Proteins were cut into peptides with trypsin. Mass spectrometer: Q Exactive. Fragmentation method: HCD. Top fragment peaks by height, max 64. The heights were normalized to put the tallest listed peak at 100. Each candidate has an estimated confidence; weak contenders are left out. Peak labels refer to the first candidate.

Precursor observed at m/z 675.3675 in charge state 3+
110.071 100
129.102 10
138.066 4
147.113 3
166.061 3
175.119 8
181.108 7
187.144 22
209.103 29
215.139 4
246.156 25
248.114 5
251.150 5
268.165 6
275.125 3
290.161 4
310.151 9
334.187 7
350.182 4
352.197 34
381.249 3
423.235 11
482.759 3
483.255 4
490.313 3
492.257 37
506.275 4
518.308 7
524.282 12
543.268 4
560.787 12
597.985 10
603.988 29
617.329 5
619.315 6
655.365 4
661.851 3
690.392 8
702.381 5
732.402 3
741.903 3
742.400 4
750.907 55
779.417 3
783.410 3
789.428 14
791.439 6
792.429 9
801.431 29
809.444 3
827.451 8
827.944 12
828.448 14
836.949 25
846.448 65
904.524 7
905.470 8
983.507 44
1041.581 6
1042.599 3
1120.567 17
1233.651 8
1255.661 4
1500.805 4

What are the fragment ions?
m/z 175.119: y1
m/z 246.156: y2
m/z 732.402: y6
m/z 789.428: y7
m/z 846.448: y8
m/z 983.507: y9
m/z 492.257: y9++
m/z 1120.567: y10
m/z 560.787: y10++
m/z 1233.651: y11
m/z 617.329: y11++
m/z 702.381: y13++
m/z 1500.805: y14
m/z 750.907: y14++
m/z 801.431: y15++
m/z 836.949: y16++
m/z 603.988: y17+++
m/z 215.139: b2
m/z 352.197: b3
m/z 423.235: b4
m/z 524.282: b5
m/z 791.439: b8
m/z 904.524: b9
m/z 1041.581: b10
m/z 483.255: y9-H2O++
m/z 741.903: y14-H2O++
m/z 742.400: y14-NH3++
m/z 792.429: y15-H2O++
m/z 827.944: y16-H2O++
m/z 334.187: b3-H2O
m/z 506.275: b5-H2O
m/z 187.144: a2
m/z 181.108: internal HA-CO
m/z 209.103: internal HA
m/z 251.150: internal LH
m/z 268.165: internal PGI
m/z 275.125: internal HH
m/z 310.151: internal HAT
m/z 381.249: internal PGIL
m/z 518.308: internal PGILH
m/z 655.365: internal PGILHH
m/z 110.071: imm(H)
m/z 828.448: y16-H2O++ isotope

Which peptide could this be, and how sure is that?
TLHATPGILHHGGILMEAR
Assignment confidence: near certain
Other contenders: none found